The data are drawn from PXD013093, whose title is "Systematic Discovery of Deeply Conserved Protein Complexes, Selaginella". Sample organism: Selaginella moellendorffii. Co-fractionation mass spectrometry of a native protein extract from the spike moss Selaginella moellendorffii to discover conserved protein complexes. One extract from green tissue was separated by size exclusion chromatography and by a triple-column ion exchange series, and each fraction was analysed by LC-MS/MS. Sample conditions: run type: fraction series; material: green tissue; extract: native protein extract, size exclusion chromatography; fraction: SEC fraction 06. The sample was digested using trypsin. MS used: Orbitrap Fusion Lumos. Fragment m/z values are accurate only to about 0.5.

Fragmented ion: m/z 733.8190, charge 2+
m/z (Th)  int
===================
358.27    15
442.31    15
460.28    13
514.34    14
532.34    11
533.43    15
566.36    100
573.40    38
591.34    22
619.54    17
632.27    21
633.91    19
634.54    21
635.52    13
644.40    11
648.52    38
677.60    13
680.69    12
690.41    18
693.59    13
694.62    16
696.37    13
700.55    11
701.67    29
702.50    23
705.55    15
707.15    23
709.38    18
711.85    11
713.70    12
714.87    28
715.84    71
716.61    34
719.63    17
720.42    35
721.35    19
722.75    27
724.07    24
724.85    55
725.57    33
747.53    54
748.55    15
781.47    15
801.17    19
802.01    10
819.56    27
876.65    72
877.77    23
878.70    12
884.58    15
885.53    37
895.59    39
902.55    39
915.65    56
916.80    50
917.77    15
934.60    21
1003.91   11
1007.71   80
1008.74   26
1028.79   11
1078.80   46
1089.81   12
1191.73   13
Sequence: DGSEAMEVDSAVEK (0.99)
Elemental formula: C58H95N15O27S
Calculated monoisotopic mass: 1465.6243 Da
Intensity explained: 37%
Cleavages seen: 7 of 13
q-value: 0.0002
Order not shown by the fragments: D1-E4, S10-V12, E13-K14
Peak assignments:
b5-H2O+ 442.31
b5+ 460.28
y5+ 533.43
b6-H2O+ 573.40
b6+ 591.34
y6+ 648.52
b7+ 720.42
b7+ isotope 721.35
prec-H2O++ 724.85
y7+ 747.53
y7+ isotope 748.55
b8+ 819.56
y8+ 876.65
y8+ isotope 877.77
b9+ 934.60
y9+ 1007.71
y9+ isotope 1008.74
y10+ 1078.80
b12+ 1191.73